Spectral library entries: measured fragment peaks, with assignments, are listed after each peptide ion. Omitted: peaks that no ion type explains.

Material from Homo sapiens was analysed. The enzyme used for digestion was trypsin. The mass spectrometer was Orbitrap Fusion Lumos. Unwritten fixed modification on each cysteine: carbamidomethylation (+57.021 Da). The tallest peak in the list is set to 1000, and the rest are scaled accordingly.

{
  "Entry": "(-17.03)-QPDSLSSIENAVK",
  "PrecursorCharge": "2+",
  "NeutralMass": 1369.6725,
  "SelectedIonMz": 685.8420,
  "mzs": [129.1017, 130.0856, 147.1125, 173.1292, 175.0711, 181.0969, 183.1134, 185.0555, 186.0883, 201.1228, 203.0654, 209.0919, 246.1804, 315.1303, 317.2169, 324.1199, 383.1574, 393.1416, 411.1523, 431.2625, 506.2261, 524.2401, 560.3058, 673.3853, 760.4191, 830.4377, 847.4541, 960.5388],
  "intensities": [122, 74, 202, 41, 233, 47, 46, 141, 44, 90, 96, 374, 67, 45, 108, 73, 147, 562, 265, 118, 132, 76, 157, 95, 276, 55, 1000, 115],
  "ann": ["y1-18", "y1-17", "y1", "int. SL-28", "int. SS", "a2", "int. SL-18", "int. DS-18", "int. NA", "int. SL", "int. DS", "b2", "y2", "int. ENA", "y3", "b3", "a4", "b4-18", "b4", "y4", "b5-18", "b5", "y5", "y6", "y7", "y8-17", "y8", "y9"]
}
ID confidence: 0.99

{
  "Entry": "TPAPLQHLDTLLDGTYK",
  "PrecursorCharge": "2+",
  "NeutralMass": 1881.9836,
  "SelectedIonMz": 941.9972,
  "mzs": [171.1120, 181.0951, 199.1074, 252.1343, 270.1447, 310.1757, 339.2016, 411.2259, 468.2442, 583.2707, 807.4316, 807.9328, 910.4854, 1025.5105, 1138.6003, 1275.6552],
  "intensities": [272, 189, 422, 227, 429, 514, 340, 239, 636, 500, 735, 1000, 298, 389, 584, 804],
  "ann": ["a2", "b2-18", "b2", "b3-18", "b3", "y2", "int. PLQ", "y3", "y4", "y5", "y14^2", "y14^2 iso1", "y8", "y9", "y10", "y11"]
}
ID confidence: 0.99

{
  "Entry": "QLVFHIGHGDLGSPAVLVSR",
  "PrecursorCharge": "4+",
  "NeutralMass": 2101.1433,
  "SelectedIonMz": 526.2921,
  "mzs": [169.0970, 175.1186, 185.1646, 213.1595, 214.1552, 237.6549, 242.1492, 245.1249, 262.1506, 268.1649, 323.2087, 341.2177, 361.2192, 371.2341, 474.3033, 543.7758, 544.2725, 552.7842, 573.3712, 600.8094, 608.3184, 609.3176, 628.8276, 629.3242, 637.8361, 644.4073, 672.3466, 681.3506, 720.8709, 721.3752, 729.8772, 741.4588, 756.3876, 756.8872, 765.3936, 1343.6732],
  "intensities": [112, 148, 117, 83, 108, 41, 85, 79, 216, 59, 36, 64, 758, 150, 1000, 102, 142, 76, 580, 60, 38, 71, 63, 161, 100, 275, 428, 277, 53, 83, 52, 110, 108, 136, 216, 57],
  "ann": ["int. PA", "y1", "int. LV-28", "int. LV", "a2", "y4^2", "b2", "y2-17", "y2", "int. PAV", "b3-18", "b3", "y3", "y7^2", "y4", "b10-18^2", "b10-17^2", "b10^2", "y5", "b11-17^2", "b5-17", "b11^2", "b12-18^2", "b12-17^2", "b12^2", "y6", "b13-18^2", "b13^2", "b14-18^2", "b14-18^2 iso1", "b14^2", "y7", "b15-18^2", "b15-17^2", "b15^2", "b13-18"]
}
ID confidence: 0.99

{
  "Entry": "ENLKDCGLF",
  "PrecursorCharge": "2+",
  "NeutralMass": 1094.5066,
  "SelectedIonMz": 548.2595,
  "mzs": [120.0805, 166.0860, 216.0982, 218.0593, 226.0821, 244.0928, 276.0650, 279.1704, 331.1438, 333.0867, 339.1666, 357.1765, 446.1707, 461.1815, 467.2614, 582.2888, 600.3011, 739.3434, 742.3198, 799.3396, 817.3502, 852.4269, 902.4380, 912.4225, 930.4341, 966.4720],
  "intensities": [685, 1000, 18, 22, 140, 137, 33, 67, 47, 164, 57, 32, 132, 107, 25, 112, 33, 127, 33, 318, 264, 103, 44, 95, 77, 20],
  "ann": ["imm(F)", "y1", "a2", "int. CG", "b2-18", "b2", "int. DC", "y2", "int. CGL", "int. DCG", "b3-18", "b3", "int. DCGL", "int. KDCG", "b4-18", "b5-18", "b5", "y6", "b6-18", "b7-18", "b7", "y7", "a8", "b8-18", "b8", "y8"]
}
ID confidence: 0.99